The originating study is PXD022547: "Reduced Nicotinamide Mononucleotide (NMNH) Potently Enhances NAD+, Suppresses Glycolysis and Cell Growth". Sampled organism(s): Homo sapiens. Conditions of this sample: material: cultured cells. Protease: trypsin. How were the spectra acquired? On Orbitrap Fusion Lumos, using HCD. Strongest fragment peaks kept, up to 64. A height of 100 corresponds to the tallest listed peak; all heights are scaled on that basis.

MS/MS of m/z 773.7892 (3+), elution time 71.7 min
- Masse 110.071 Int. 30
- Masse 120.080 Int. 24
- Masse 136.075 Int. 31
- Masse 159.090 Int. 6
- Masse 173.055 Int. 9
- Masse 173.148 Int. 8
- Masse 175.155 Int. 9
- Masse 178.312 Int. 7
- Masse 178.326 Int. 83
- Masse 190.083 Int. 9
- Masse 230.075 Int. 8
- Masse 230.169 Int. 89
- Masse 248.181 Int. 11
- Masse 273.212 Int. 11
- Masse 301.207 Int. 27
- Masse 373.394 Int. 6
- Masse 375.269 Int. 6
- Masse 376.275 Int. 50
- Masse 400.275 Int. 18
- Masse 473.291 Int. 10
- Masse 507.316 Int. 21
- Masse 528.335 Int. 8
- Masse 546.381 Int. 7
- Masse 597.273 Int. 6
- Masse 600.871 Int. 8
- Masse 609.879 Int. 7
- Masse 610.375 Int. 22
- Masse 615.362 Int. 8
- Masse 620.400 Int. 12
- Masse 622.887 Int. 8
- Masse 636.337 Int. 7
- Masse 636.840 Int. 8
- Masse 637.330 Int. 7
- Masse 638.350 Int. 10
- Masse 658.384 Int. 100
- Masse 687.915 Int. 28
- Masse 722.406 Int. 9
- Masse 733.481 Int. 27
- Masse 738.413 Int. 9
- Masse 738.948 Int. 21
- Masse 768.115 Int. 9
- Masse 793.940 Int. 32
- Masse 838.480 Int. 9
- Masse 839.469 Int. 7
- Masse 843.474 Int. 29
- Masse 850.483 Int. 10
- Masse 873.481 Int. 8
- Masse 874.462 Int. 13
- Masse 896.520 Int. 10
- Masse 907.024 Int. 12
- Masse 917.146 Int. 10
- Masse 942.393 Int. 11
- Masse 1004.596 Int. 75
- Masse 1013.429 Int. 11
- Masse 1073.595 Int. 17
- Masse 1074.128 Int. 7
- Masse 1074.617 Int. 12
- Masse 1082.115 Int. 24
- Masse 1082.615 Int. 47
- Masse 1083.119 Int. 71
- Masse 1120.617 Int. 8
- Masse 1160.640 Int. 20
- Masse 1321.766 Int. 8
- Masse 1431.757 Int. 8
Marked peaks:
658.384 → b8^2+
230.169 → whole tag
1004.596 → y7
376.275 → y1
793.940 → b11^2+
843.474 → b6
301.207 → b1
733.481 → y4
507.316 → y2
738.948 → y9^2+
400.275 → b2
907.024 → b13^2+
620.400 → y3
273.212 → a1
896.520 → y12^2+
850.483 → b12^2+
768.115 → p-17^3+
600.871 → b7^2+
528.335 → b3
615.362 → b4
Putative IDs:
  [+229.1629]-AVQSLDK[+229.1629]N[+0.9840]GVDLLMK[+229.1629] | firm
Modified residues: a TMT 6/10/11-plex tag on the N-terminus, a TMT 6/10/11-plex tag on K7, deamidation on N8 and a TMT 6/10/11-plex tag on K15 | Matched intensity: 46% | Backbone bonds with an ion: 11 of 14 | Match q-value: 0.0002 | From protein: Actin-related protein 2/3 complex subunit 5 (ARPC5, O15511) | Location: 94-108 | Protein's organism: Homo sapiens | Neutral mass: 2318.346 Da | Order not fixed by the main ion series: L5-D6, G9-D11